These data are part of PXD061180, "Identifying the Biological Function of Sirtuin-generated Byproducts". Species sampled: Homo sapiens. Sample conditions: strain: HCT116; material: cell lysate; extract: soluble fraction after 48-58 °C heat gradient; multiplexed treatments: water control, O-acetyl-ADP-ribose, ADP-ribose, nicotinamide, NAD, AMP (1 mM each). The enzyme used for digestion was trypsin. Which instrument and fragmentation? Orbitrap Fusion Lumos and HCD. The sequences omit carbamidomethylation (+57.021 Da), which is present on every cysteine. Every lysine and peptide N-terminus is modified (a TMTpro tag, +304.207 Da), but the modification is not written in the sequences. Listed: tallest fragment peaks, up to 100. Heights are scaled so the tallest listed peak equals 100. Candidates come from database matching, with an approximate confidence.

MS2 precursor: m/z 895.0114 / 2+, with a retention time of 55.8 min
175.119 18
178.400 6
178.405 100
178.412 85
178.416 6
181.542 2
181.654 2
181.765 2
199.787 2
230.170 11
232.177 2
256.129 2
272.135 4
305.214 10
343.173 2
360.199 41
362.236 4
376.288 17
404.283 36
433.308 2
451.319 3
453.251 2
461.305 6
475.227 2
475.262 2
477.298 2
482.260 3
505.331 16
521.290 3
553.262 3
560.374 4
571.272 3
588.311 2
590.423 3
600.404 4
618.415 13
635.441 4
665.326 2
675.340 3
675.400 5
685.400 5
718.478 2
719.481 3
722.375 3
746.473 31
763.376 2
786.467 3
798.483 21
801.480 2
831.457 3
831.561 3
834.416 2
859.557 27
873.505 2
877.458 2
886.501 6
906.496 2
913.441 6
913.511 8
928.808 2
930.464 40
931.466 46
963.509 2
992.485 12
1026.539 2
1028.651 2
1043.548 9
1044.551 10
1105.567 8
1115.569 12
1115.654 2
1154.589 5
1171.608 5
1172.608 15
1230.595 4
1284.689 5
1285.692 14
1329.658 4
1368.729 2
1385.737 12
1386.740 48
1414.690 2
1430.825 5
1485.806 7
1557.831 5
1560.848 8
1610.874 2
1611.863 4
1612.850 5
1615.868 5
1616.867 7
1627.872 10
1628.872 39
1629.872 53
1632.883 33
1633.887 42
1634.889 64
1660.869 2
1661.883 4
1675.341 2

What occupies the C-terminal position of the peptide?
Arginine [R].

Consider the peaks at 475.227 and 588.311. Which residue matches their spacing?
The step is 113.084; leucine or isoleucine (L/I) has residue mass 113.084 and matches it.

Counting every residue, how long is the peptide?
Number of residues: 14.

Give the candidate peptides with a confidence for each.
VTLQIPASSLDANR
Posterior probability: 0.99

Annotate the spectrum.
[(175.119, "y1 +R"), (360.199, "y3 +AN"), (475.227, "y4 +D"), (588.311, "y5 +L"), (675.340, "y6 +S"), (930.464, "y9 +PAS"), (1043.548, "y10 +I"), (1171.608, "y11 +Q"), (1284.689, "y12 +L"), (1385.737, "y13 +T"), (404.283, "b1 +V"), (505.331, "b2 +T"), (618.415, "b3 +L"), (746.473, "b4 +Q"), (859.557, "b5 +I"), (272.135, "y2-NH3"), (343.173, "y3-NH3"), (913.441, "y9-NH3"), (1154.589, "y11-NH3"), (600.404, "b3-H2O"), (376.288, "a1"), (590.423, "a3"), (718.478, "a4"), (831.561, "a5"), (886.501, "p-NH3^2+"), (256.129, "internal PAS"), (571.272, "internal PASSLD"), (305.214, "intact tag"), (931.466, "y9 M+1"), (1044.551, "y10 M+1")]

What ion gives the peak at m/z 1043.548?
You are looking at y10 at m/z 1043.548, which corresponds to the last 10 residues (IPASSLDANR), charge 1+.

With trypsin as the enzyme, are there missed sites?
Missed cleavages: none.

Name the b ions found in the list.
b1, b2, b3, b4 and b5.

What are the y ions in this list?
y1, y3, y4, y5, y6, y9, y10, y11, y12 and y13.